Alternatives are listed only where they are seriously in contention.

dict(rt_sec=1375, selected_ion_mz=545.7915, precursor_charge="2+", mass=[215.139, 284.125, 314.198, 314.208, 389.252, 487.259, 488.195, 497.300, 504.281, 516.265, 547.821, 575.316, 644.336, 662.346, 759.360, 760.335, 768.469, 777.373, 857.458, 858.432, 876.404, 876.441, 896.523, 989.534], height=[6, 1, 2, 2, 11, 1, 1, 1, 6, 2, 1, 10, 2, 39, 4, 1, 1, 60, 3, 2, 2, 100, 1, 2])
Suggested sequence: TIVDSADITR
Conf.: 0.99
Close rivals: -
Modifications: none
Error: +1.7 ppm
Bonds covered: 7 of 9
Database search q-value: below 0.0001
Protein: 3-oxoacyl-[acyl-carrier-protein] synthase 1 (fabB, Q57A94)
Taxon: Brucella abortus
Stretches of unproven order: I8-R10
Fragment matches: 215.139: b2, 314.208: b3, 389.252: y3, 487.259: y4-17, 504.281: y4, 516.265: b5, 575.316: y5, 644.336: y6-18, 662.346: y6, 759.360: y7-18, 777.373: y7, 858.432: y8-18, 876.441: y8, 989.534: y9

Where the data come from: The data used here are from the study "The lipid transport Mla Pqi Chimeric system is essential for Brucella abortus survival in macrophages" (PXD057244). The biological source of the sample is Brucella abortus. Experimental condition: material: cell lysate; extract: Strep-tag affinity pull-down of MpcA (MagStrep XT beads). Cleaved with trypsin. Acquired on timsTOF Pro.